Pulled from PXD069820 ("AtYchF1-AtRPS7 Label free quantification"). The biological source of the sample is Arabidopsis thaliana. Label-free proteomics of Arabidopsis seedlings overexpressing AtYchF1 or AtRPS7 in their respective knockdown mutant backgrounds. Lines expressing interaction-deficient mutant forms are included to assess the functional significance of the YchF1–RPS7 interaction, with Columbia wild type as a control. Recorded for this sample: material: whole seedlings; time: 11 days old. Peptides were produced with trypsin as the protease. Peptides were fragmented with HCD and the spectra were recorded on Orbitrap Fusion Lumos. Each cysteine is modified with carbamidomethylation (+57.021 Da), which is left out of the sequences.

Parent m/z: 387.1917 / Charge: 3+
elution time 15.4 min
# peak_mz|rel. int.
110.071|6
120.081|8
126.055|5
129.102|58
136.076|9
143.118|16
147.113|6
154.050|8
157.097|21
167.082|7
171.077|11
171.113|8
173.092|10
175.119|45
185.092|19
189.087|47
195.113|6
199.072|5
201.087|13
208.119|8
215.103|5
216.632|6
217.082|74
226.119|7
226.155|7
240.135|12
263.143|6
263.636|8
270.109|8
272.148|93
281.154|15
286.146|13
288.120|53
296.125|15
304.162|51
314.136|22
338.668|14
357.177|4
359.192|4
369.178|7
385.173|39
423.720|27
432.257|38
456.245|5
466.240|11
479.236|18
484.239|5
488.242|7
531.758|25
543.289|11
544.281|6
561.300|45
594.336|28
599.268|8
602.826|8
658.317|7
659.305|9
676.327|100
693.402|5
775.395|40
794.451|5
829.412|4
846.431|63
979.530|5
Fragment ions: 175.12 (y1), 304.16 (y2), 432.26 (y3), 216.63 (y3 2+), 561.30 (y4), 281.15 (y4 2+), 676.33 (y5), 338.67 (y5 2+), 775.40 (y6), 846.43 (y7), 423.72 (y7 2+), 488.24 (y8 2+), 531.76 (y9 2+), 185.09 (b2), 314.14 (b3), 385.17 (b4), 484.24 (b5), 599.27 (b6), 208.12 (y3-NH3 2+), 543.29 (y4-H2O), 272.15 (y4-H2O 2+), 658.32 (y5-H2O), 659.31 (y5-NH3), 829.41 (y7-NH3), 479.24 (y8-H2O 2+), 167.08 (b2-H2O), 296.13 (b3-H2O), 157.10 (a2), 357.18 (a4), 456.25 (a5), 143.12 (internal AV-CO), 171.11 (internal AV), 173.09 (internal EA-CO), 189.09 (internal SE-CO), 199.07 (internal SE-H2O), 201.09 (internal EA), 215.10 (internal VD), 217.08 (internal SE), 270.11 (internal SEA-H2O), 288.12 (internal SEA)
Likeliest peptide: PSEAVDEKER (99%)
Elemental formula: C47H78N14O20
Monoisotopic mass: 1158.5517 Da
Share of listed intensity explained: 80%
Bonds covered: 9 of 9
Neutral mass: 1158.553 Da
Termini: one end was not made by the enzyme